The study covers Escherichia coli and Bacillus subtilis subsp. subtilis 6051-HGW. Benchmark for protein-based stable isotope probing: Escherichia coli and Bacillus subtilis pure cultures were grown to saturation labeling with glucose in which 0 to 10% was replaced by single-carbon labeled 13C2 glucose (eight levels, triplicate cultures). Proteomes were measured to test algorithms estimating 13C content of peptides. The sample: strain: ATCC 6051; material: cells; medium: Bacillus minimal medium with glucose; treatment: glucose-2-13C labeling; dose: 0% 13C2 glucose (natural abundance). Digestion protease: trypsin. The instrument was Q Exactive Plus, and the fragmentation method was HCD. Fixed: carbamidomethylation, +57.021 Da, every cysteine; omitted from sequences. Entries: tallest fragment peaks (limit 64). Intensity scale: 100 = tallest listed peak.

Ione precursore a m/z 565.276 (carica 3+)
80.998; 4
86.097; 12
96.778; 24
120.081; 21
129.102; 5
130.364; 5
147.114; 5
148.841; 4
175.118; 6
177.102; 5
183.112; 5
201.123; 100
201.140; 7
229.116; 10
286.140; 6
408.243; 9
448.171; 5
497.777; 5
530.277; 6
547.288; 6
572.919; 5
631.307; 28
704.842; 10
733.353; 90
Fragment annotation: 175.12 = y1+, 408.24 = y6++, 530.28 = y8++, 631.31 = y10++, 704.84 = y11++, 733.35 = y12++, 229.12 = b2+, 286.14 = b3+, 201.12 = a2+, 86.10 = L/I immonium, 120.08 = F immonium
Hits:
1. DLGFSDEDRKENIR	90%
PTMs: none
Chemical formula: C70H112N22O27
Measured neutral mass: 1692.806 Da
Order taken from the database: D1-L2, S5-D6, E7-D8, R9-I13